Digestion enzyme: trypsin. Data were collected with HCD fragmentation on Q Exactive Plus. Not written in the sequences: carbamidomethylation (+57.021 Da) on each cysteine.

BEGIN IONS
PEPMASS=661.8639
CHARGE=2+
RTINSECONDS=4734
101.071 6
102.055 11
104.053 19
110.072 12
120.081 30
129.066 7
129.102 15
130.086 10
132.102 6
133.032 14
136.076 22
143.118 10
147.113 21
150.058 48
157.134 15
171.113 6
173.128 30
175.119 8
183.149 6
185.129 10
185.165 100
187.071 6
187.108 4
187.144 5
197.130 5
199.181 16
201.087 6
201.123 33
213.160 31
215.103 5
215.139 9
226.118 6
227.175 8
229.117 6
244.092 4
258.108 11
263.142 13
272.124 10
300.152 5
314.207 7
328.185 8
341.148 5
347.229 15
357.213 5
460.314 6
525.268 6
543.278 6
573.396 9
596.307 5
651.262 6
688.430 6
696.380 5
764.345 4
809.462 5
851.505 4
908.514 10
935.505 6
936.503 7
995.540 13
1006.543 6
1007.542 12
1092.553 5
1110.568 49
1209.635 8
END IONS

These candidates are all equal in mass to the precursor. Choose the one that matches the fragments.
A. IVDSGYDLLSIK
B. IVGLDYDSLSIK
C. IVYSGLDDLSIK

Choice A, IVDSGYDLLSIK. Matched b and y ions by option: 11 for A, 6 for B and 6 for C.

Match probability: 99%
Matched peaks: y1-H2O = 129.102 | y1-NH3 = 130.086 | immonium Y = 136.076 | y1 = 147.113 | a2 = 185.165 | b2 = 213.160 | int. LLS = 314.207 | b3 = 328.185 | y3 = 347.229 | y4 = 460.314 | y5 = 573.396 | y6 = 688.430 | y8 = 908.514 | y9 = 995.540 | y10-H2O = 1092.553 | y10 = 1110.568 | y11 = 1209.635